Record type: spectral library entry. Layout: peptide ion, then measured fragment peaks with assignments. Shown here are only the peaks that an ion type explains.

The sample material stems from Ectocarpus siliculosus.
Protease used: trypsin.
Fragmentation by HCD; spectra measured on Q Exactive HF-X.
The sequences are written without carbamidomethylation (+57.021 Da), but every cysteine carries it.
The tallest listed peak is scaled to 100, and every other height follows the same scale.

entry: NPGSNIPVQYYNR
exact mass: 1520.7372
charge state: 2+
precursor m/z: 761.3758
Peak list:
* 175.119 -> 6 (y1+)
* 184.108 -> 5 (a2+)
* 195.076 -> 5 (b2-NH3+)
* 212.103 -> 12 (b2+)
* 251.114 -> 3 (b3-H2O+)
* 252.097 -> 4 (b3-NH3+)
* 269.125 -> 3 (b3+)
* 289.162 -> 3 (y2+)
* 338.146 -> 4 (b4-H2O+)
* 339.130 -> 6 (b4-NH3+)
* 356.156 -> 11 (b4+)
* 453.171 -> 11 (b5-NH3+)
* 469.241 -> 10 (int. PGSNI)
* 470.196 -> 5 (b5+)
* 555.289 -> 6 (a6+)
* 566.257 -> 9 (b6-NH3+)
* 583.283 -> 10 (b6+)
* 615.288 -> 6 (y4+)
* 704.355 -> 8 (y12++)
* 743.347 -> 7 (y5+)
* 842.414 -> 4 (y6+)
* 922.443 -> 4 (y7-NH3+)
* 939.468 -> 100 (y7+)
* 1052.552 -> 7 (y8+)
* 1166.597 -> 8 (y9+)
* 1253.627 -> 7 (y10+)
* 1310.651 -> 7 (y11+)
Confidence: very strong, 99%